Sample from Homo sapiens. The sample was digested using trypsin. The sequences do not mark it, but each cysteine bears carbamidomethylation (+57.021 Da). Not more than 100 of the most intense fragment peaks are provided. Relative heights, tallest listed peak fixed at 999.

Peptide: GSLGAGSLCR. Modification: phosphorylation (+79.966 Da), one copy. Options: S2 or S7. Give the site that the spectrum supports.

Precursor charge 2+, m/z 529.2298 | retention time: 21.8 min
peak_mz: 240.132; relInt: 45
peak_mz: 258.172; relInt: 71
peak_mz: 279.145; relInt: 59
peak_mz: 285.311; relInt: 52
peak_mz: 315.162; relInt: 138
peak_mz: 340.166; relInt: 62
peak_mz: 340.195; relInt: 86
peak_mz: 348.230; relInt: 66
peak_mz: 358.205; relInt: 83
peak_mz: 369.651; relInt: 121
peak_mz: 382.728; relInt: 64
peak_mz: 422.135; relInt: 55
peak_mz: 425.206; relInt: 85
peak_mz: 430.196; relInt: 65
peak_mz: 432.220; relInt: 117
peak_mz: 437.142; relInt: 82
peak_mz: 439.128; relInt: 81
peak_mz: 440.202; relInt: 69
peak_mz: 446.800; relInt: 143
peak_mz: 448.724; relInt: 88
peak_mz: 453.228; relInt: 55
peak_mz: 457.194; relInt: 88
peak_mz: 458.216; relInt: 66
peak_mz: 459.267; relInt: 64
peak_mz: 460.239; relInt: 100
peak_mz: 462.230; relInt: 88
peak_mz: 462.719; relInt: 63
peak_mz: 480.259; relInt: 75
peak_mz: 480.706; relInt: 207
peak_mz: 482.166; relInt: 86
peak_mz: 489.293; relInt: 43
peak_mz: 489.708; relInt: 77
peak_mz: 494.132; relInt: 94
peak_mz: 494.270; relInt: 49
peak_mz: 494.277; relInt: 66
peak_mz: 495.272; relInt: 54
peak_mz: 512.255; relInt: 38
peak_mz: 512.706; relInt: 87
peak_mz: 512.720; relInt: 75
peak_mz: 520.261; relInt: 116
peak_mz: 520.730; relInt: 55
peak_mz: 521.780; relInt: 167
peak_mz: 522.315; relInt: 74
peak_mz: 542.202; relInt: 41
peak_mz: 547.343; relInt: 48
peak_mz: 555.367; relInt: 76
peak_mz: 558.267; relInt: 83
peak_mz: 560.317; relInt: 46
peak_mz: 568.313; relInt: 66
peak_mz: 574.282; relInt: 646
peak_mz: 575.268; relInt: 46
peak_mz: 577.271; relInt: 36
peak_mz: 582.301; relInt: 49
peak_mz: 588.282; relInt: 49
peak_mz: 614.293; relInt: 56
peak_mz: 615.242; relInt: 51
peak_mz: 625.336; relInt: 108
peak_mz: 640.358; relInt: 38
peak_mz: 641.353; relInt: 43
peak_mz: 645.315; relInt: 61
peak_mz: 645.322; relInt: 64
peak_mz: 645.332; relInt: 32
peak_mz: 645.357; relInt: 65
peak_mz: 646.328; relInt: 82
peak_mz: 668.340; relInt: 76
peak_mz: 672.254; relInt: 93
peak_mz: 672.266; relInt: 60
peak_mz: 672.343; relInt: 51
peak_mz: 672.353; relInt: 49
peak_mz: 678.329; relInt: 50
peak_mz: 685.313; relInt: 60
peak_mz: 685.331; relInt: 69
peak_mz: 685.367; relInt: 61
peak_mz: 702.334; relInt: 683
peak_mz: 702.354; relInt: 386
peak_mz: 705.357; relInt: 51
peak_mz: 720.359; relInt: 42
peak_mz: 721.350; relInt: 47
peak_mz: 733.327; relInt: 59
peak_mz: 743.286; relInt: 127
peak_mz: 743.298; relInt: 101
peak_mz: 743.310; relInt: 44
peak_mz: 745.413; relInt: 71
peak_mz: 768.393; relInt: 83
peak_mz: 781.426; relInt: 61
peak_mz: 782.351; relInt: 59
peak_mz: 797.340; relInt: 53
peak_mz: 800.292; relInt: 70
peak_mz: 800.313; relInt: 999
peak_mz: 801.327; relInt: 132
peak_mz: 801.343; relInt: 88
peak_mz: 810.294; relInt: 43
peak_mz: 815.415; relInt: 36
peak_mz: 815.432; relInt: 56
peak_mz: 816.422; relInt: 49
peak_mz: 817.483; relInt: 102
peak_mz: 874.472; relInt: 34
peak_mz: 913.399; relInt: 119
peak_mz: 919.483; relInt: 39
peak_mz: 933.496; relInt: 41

Supporting ion data: b4 at 315.162, y6 at 743.286 and y7 at 800.313. Fit: S7, not S2. Position of the modification: S7. Written out: GSLGAGS(+79.97)LCR.

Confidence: near certain
Assignments:
- 240.132: b3-H2O
- 315.162: b4
- 425.206: b6-H2O
- 457.194: y8²⁺
- 512.255: b7-H3PO4
- 574.282: y5-H3PO4
- 615.242: y4
- 625.336: b8-H3PO4
- 645.315: y6-H3PO4
- 672.254: y5
- 702.334: y7-H3PO4
- 743.286: y6
- 800.313: y7
- 815.415: y8-H3PO4
- 913.399: y8